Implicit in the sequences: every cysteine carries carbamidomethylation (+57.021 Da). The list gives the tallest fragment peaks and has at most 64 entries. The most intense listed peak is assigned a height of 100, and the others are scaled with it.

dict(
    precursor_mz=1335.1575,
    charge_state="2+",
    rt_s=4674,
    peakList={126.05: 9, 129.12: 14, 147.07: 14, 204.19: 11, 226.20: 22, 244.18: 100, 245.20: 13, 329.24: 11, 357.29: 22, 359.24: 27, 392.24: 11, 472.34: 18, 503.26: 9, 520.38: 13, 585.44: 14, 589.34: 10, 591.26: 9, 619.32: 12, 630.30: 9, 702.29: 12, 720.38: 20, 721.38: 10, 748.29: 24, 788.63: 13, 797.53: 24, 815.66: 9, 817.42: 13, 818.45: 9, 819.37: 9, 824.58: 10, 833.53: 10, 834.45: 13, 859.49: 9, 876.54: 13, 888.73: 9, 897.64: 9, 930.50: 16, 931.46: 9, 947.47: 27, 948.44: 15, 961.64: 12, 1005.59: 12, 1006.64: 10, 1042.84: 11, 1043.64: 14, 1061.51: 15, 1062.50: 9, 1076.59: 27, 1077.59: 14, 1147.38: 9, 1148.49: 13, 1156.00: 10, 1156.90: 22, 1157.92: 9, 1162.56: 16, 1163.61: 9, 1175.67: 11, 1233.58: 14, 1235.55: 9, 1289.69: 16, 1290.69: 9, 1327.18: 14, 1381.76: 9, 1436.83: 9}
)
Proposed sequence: KDDPYTNLNTAFNVAEQYLDIPK (firm)
Mass error: -0.6 ppm; Share of listed intensity explained: 66%; Backbone bonds with an ion: 18 of 22; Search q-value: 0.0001; Protein match: Uncharacterized protein (A0A913WUE9); Observed mass: 2668.300 Da; Order not fixed by the main ion series: K1-D3, P4-Y5, I21-P22
Peak annotations: 244.18 = y2 or b2 | 359.24 = b3 | 947.47 = b8 | 1076.59 = y9 | 797.53 = b14++ | 226.20 = y2-H2O or b2-H2O | 357.29 = y3 | 720.38 = b6 | 472.34 = y4 | 930.50 = b8-NH3 | 1289.69 = y11 | 1162.56 = b10 | 1061.51 = b9 | 948.44 = b8 M+1 | 1233.58 = b11 | 129.12 = y1-H2O | 147.07 = y1 | 585.44 = y5 | 1077.59 = y9 M+1 | 876.54 = y7 | 817.42 = b7-NH3 | 834.45 = b7 | 702.29 = b6-H2O | 961.64 = b17++ | 619.32 = b5 | 1005.59 = y8 | 1175.67 = y10 | 721.38 = b6 M+1 | 897.64 = b16++ | 1163.61 = b10 M+1 | 1062.50 = b9 M+1 | 1436.83 = y12 | 591.26 = a5 | 1290.69 = y11 M+1 | 931.46 = b8-NH3 M+1 | 859.49 = y7-NH3

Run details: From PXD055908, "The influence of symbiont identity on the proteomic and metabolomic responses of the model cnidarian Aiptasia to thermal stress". Organism of origin: Exaiptasia diaphana. Recorded for this sample: material: host tissue fraction (symbionts removed). Proteins were digested with trypsin. The fragmentation method was HCD, and the measurements were made on Orbitrap Fusion Lumos. Fragment m/z values are accurate only to about 0.5.